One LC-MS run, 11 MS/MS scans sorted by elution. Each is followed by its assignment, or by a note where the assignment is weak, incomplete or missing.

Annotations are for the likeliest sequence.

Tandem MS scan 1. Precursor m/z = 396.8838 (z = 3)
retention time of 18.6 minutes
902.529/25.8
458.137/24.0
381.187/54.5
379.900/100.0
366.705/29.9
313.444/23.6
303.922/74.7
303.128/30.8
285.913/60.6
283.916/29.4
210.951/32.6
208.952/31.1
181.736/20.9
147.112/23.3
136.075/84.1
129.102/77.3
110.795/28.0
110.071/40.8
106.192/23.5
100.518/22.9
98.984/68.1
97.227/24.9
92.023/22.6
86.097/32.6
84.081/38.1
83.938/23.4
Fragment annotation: none made
Best hit: unidentified

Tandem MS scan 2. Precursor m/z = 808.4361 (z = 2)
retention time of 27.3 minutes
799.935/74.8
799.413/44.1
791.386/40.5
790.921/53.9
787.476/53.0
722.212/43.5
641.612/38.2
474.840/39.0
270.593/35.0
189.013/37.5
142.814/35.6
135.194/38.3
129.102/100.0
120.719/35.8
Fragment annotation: 787.476 [y7], 129.102 [y1-H2O], 799.935 [precursor-NH3 2+]
Best hit: KVPGMGGAMELAQKAK, low, 60%; else other, low, 40%

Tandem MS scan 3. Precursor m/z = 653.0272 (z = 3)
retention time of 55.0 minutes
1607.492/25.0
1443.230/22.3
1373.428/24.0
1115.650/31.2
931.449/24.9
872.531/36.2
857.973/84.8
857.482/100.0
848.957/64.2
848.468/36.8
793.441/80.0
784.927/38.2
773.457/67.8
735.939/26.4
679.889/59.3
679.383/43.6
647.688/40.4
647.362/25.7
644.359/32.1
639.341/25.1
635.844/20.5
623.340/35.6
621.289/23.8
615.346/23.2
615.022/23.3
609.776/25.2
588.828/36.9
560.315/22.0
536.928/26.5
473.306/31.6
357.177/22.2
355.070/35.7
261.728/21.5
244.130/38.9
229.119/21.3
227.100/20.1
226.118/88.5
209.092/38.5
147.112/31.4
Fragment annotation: none made
Best hit: unknown

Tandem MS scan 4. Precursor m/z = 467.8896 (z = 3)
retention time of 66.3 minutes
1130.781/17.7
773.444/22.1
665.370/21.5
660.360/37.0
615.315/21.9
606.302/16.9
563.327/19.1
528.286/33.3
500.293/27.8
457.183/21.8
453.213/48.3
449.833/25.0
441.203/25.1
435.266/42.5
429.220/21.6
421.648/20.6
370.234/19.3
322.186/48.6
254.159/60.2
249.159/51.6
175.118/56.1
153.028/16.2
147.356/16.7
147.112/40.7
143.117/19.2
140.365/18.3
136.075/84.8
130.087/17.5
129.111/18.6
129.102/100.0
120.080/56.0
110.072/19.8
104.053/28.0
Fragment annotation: none made
Best hit: unidentified

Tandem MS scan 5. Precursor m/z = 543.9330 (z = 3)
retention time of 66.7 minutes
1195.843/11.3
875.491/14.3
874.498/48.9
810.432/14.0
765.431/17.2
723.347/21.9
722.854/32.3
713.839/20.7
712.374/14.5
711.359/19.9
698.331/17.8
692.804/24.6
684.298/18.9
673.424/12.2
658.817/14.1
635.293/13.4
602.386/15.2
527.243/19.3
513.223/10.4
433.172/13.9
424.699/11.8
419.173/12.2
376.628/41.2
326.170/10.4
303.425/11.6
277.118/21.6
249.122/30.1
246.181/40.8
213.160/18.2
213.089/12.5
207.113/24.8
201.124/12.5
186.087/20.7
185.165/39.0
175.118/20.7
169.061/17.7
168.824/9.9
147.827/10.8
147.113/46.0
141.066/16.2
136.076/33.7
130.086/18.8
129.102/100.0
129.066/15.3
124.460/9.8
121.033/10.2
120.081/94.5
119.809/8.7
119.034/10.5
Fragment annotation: none made
Best hit: no peptide assigned

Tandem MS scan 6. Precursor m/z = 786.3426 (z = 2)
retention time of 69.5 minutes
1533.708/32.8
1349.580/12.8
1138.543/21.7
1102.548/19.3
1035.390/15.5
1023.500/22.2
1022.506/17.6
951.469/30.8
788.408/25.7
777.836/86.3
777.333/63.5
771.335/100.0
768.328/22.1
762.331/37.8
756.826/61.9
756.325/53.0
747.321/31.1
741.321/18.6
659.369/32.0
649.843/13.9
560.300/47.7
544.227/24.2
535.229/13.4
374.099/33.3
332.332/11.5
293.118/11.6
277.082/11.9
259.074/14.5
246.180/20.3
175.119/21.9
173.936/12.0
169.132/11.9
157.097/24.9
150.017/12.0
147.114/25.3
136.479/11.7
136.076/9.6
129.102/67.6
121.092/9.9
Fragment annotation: none made
Best hit: none found

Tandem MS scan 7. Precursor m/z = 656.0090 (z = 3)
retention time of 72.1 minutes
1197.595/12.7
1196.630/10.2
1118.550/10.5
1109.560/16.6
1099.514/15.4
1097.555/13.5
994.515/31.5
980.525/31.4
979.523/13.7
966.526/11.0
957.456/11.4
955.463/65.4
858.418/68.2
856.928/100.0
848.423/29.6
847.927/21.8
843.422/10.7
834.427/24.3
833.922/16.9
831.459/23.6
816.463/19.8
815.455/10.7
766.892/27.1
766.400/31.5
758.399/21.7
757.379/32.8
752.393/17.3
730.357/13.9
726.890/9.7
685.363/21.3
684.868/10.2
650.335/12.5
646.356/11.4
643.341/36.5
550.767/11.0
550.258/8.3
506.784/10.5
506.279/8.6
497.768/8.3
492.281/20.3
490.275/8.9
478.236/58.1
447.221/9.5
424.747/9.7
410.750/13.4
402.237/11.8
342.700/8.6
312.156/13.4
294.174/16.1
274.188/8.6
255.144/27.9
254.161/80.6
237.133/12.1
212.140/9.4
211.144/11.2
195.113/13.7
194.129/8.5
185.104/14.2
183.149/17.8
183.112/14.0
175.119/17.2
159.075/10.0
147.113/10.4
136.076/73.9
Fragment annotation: none made
Best hit: none found

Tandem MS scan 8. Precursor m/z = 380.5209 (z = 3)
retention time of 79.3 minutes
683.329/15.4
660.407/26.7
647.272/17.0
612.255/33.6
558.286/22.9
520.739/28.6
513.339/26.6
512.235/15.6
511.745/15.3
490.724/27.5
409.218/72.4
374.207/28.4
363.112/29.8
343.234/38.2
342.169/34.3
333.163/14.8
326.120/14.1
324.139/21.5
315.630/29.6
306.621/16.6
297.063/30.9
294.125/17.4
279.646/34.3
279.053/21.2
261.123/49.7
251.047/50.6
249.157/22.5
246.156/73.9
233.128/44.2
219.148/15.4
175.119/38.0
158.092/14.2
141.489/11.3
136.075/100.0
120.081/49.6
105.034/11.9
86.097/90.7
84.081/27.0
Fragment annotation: none made
Best hit: not identified

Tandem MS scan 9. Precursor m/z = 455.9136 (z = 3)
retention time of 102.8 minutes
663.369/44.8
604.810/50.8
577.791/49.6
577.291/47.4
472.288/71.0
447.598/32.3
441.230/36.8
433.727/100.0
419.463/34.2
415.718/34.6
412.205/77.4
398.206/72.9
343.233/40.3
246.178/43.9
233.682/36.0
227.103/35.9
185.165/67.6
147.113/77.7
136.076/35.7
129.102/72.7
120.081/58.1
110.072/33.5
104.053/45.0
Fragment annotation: none made
Best hit: unidentified

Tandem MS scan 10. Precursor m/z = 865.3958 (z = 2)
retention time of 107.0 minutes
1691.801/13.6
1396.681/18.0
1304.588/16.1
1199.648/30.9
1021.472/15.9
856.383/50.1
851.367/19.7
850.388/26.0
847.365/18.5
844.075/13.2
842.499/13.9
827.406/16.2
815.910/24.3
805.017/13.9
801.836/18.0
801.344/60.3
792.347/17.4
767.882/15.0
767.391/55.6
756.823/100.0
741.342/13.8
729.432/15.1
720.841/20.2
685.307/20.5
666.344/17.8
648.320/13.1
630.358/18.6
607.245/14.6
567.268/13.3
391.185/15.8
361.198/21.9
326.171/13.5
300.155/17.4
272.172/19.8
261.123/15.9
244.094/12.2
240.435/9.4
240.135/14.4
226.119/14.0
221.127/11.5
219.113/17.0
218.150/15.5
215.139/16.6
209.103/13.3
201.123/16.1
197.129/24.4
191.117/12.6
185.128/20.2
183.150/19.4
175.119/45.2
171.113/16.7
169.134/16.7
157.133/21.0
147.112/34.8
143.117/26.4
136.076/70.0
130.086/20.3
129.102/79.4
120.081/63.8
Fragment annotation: none made
Best hit: not identified

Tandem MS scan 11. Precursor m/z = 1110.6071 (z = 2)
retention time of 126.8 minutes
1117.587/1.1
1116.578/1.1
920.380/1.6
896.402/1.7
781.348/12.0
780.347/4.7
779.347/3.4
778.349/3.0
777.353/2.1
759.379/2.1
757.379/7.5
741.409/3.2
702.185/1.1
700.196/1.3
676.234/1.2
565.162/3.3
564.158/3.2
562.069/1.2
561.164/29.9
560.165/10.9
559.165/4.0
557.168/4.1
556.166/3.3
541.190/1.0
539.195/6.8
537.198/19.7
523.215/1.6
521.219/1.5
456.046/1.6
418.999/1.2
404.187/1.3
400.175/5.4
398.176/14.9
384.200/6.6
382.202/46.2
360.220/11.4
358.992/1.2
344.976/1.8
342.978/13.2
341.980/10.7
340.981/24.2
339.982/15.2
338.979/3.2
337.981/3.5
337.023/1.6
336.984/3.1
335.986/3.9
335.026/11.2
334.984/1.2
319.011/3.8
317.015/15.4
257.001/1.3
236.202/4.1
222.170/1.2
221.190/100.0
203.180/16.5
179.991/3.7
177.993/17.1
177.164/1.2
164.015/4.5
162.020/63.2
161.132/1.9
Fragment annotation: none made
Best hit: no reliable match

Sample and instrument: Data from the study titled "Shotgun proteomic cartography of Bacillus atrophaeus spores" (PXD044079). The sample was prepared from Bacillus atrophaeus ATCC 9372. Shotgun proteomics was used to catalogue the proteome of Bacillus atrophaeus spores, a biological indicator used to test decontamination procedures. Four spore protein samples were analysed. Sample details: strain: ATCC 9372; material: spores; extract: SDS-PAGE single band, trypsin digest. Digest: trypsin. The spectra were recorded on Q Exactive HF.